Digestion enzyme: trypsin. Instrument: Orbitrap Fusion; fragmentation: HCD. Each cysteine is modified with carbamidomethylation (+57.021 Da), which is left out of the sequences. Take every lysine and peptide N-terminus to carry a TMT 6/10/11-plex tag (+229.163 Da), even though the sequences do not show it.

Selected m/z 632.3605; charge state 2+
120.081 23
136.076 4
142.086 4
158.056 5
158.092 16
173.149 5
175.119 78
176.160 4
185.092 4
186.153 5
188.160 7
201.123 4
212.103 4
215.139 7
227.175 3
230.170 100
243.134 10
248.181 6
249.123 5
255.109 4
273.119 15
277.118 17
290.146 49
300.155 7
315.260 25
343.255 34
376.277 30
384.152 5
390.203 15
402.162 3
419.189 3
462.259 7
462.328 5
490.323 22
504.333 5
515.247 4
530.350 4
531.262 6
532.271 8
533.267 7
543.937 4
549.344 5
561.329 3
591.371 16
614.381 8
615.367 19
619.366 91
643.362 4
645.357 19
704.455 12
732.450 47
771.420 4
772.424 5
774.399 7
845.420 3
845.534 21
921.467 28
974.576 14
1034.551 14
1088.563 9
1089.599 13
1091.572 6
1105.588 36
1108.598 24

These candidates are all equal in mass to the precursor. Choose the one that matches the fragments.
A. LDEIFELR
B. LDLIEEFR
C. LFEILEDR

Selected: C, LFEILEDR. Matched b and y ions: 4 for A, 4 for B and 14 for C.

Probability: 0.99
Fragment assignments: imm F 120.081, y1-NH3 158.092, y1 175.119, EI-CO internal 215.139, IL internal 227.175, whole tag 230.170, EI internal 243.134, FE-CO internal 249.123, y2-NH3 273.119, FE internal 277.118, y2 290.146, a1 315.260, b1 343.255, FEI internal 390.203, y3-NH3 402.162, y3 419.189, a2 462.328, b2 490.323, y4-NH3 515.247, y4 532.271, a3 591.371, b3 619.366, y5 645.357, a4 704.455, b4 732.450, y6 774.399, b5 845.534, y7 921.467, b6 974.576, b7 1089.599